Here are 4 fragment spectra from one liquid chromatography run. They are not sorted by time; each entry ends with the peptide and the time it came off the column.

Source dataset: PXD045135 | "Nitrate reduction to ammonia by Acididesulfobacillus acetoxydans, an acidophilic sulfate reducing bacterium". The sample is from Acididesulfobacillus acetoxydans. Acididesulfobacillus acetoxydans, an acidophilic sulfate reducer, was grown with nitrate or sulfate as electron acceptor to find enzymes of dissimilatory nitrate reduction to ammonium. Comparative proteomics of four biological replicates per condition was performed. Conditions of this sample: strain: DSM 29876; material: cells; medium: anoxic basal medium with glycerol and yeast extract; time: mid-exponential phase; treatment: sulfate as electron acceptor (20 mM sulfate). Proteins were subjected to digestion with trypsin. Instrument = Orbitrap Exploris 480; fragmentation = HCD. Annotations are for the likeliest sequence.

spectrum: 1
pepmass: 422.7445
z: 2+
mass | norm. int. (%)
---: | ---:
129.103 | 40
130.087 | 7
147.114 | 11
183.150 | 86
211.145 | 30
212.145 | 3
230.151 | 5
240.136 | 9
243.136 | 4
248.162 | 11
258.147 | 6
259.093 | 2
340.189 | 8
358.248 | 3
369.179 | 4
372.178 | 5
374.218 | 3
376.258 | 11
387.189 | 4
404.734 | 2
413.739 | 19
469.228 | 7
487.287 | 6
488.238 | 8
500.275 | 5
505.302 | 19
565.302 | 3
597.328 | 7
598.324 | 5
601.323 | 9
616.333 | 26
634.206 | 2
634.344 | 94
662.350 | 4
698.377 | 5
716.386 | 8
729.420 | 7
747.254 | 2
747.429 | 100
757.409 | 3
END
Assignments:
147.11 y1
248.16 y2
376.26 y3
505.30 y4
634.34 y5
747.43 y6
374.22 y6++
211.15 b2
340.19 b3
469.23 b4
597.33 b5
698.38 b6
129.10 y1-H2O
130.09 y1-NH3
230.15 y2-H2O
358.25 y3-H2O
487.29 y4-H2O
616.33 y5-H2O
729.42 y6-H2O
183.15 a2
413.74 p-H2O++
240.14 internal-EK-H2O
243.14 internal-LE
258.15 internal-EK
259.09 internal-EE
369.18 internal-EEK-H2O
372.18 internal-LEE
387.19 internal-EEK
488.24 internal-EEKT
500.28 internal-LEEK
What it could be:
#1 PLEEKTK (very strong, 99%)
tR = 9.6 min

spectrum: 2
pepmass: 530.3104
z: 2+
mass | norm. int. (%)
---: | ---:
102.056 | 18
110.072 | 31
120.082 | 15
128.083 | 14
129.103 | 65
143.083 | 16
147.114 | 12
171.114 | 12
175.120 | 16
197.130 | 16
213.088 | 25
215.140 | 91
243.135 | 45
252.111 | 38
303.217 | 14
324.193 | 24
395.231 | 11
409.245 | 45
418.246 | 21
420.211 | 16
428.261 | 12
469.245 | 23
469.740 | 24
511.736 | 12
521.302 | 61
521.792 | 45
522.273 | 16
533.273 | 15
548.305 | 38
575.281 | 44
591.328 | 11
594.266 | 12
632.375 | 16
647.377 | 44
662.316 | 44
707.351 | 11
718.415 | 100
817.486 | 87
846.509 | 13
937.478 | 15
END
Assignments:
147.11 y1
420.21 y4
548.31 y5
647.38 y6
324.19 y6++
718.42 y7
817.49 y8
409.25 y8++
243.14 b2
129.10 y1-H2O
395.23 b4-H2O
102.06 a1
215.14 a2
521.30 p-H2O++
521.79 p-NH3++
171.11 internal-VA
What it could be:
#1 EIVAVKEGSK (very strong, 99%)
tR = 10.0 min

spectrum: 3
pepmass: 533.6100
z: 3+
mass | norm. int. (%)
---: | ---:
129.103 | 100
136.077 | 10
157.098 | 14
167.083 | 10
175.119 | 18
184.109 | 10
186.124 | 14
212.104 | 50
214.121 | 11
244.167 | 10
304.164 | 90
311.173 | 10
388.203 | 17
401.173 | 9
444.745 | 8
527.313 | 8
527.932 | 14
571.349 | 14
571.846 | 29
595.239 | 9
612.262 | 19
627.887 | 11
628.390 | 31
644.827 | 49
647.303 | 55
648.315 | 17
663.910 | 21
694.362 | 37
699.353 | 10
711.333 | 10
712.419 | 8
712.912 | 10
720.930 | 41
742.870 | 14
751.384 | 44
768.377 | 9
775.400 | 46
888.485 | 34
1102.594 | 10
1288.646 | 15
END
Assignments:
175.12 y1
304.16 y2
647.30 y5
775.40 y6
388.20 y6++
888.49 y7
444.75 y7++
1288.65 y11
644.83 y11++
694.36 y12++
751.38 y13++
212.10 b2
311.17 b3
612.26 b6
711.33 b7
742.87 y13-NH3++
595.24 b6-NH3
184.11 a2
527.93 p-NH3+++
129.10 internal-VG-CO
157.10 internal-VG
186.12 internal-NV-CO
214.12 internal-NV
What it could be:
#1 PNVGEDVLKDLDER (very strong, 99%)
tR = 35.7 min

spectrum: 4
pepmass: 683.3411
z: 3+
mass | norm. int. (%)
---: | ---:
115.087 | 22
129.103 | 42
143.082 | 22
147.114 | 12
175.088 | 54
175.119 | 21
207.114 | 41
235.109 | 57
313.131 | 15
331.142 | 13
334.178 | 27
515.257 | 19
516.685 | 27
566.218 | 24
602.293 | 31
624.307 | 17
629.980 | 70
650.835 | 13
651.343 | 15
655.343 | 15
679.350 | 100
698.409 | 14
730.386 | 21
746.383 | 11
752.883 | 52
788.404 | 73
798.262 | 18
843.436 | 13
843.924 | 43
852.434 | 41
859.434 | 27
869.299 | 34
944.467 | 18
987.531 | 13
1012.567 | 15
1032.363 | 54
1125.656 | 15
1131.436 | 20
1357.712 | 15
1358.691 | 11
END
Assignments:
175.12 y1
515.26 y4
602.29 y5
730.39 y6
859.43 y7
987.53 y8
1357.71 y11
679.35 y11++
752.88 y12++
788.40 y13++
852.43 y14++
143.08 b2
843.44 y14-H2O++
843.92 y14-NH3++
944.47 y15-H2O++
115.09 a2
331.14 internal-W(ox)Q
What it could be:
#1 AAW(ox)QAFPSWKEKSPQDR (strong, 90%)
tR = 18.0 min